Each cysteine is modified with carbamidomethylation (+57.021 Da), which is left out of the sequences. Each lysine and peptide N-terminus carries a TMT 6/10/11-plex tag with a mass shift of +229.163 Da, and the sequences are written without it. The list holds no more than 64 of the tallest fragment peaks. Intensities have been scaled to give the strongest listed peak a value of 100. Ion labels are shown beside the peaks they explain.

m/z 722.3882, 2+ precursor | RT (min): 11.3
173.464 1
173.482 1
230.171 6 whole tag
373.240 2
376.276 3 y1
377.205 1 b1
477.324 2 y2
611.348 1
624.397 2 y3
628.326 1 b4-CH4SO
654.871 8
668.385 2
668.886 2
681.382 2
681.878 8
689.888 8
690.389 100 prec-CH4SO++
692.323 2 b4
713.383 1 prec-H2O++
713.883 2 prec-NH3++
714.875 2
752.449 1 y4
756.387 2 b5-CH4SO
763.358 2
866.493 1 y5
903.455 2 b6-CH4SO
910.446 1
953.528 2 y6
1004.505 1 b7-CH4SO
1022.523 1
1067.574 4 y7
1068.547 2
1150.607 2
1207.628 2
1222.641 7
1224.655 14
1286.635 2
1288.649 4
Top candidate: M[Oxidation]NSNQFTK
Confidence in the match: 0.90
PTMs: oxidation on M1; Elemental formula: C56[13C]8H104N14[15N]2O19S; Explained intensity: 64%; Bond coverage: 7 of 7; Source protein: Uncharacterized protein (CHLRE_09g395769v5, A0A2K3DEL0); Protein positions: 146-153; Precursor neutral mass: 1442.762 Da; Order not fixed by the main ion series: none

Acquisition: The sample comes from Chlamydomonas reinhardtii. Experimental condition: material: extracellular vesicles from culture medium. Protease for the digest: trypsin. Which instrument and fragmentation? Orbitrap Fusion and HCD.